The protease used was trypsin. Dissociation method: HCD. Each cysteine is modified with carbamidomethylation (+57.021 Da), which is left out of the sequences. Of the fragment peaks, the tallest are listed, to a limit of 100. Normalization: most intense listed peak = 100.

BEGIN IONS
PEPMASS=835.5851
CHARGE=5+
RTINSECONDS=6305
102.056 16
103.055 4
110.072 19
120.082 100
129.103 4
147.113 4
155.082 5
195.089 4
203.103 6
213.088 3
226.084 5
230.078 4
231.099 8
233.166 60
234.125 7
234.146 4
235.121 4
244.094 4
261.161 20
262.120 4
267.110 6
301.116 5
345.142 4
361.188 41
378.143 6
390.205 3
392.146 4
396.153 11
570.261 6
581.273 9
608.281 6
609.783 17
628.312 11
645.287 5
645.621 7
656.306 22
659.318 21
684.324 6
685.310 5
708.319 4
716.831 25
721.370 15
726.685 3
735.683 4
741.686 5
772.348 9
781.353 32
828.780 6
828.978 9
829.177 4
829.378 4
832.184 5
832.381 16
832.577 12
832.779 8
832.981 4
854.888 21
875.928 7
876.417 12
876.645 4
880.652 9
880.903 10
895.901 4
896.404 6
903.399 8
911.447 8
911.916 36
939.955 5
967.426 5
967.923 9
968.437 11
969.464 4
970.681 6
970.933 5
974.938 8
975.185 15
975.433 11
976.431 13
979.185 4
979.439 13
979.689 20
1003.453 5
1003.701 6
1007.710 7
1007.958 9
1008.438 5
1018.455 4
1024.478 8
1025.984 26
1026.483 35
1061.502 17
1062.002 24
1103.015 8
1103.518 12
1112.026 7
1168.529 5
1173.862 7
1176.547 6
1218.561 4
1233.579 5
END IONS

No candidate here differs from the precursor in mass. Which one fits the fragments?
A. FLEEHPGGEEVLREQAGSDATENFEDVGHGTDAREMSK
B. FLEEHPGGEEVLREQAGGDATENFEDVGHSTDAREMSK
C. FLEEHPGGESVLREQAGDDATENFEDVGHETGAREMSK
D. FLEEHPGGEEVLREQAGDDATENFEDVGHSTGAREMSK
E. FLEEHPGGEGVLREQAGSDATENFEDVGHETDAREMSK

B. Ion types: b and y; matched: 10 for A, 29 for B, 8 for C, 11 for D and 7 for E.

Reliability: 0.99
Identified fragments:
102.06,immonium E
110.07,immonium H
120.08,immonium F
129.10,y1-H2O
147.11,y1
155.08,internal-PG
195.09,internal-GH
203.10,internal-TE-CO
213.09,internal-TE-H2O
226.08,internal-EN-H2O
230.08,internal-GGD
231.10,internal-TE
233.17,a2
234.13,internal-NF-CO
234.15,y2
235.12,internal-HP
244.09,internal-EN
261.16,b2
262.12,internal-NF
267.11,internal-EH
301.12,internal-AGGD
345.14,internal-TEN
361.19,y6 2+
378.14,internal-EEH-H2O
390.21,b3
392.15,internal-FED
396.15,internal-EEH
570.26,y15 3+
581.27,y10 2+
608.28,y16 3+
609.78,y11 2+
628.31,a5
656.31,b5
659.32,y12 2+
684.32,b19 3+
708.32,y13-NH3 2+
716.83,y13 2+
721.37,y6
741.69,b21 3+
772.35,y14-H2O 2+
781.35,y14 2+
832.18,p-NH3 5+
832.38,p-NH3 5+ isotope
832.58,p-NH3 5+ 2nd isotope
832.78,p-NH3 5+ 3rd isotope
854.89,y15 2+
875.93,b15 2+
903.40,y16-NH3 2+
911.45,b16 2+
911.92,y16 2+
939.96,b17 2+
967.43,y17-H2O 2+
967.92,y17-NH3 2+
976.43,y17 2+
1024.48,y9
1025.98,b19 2+
1026.48,b19 2+ isotope
1061.50,b20 2+
1062.00,b20 2+ isotope
1103.02,b21-H2O 2+
1103.52,b21-NH3 2+
1112.03,b21 2+
1176.55,b22 2+
1218.56,y11
1233.58,b23 2+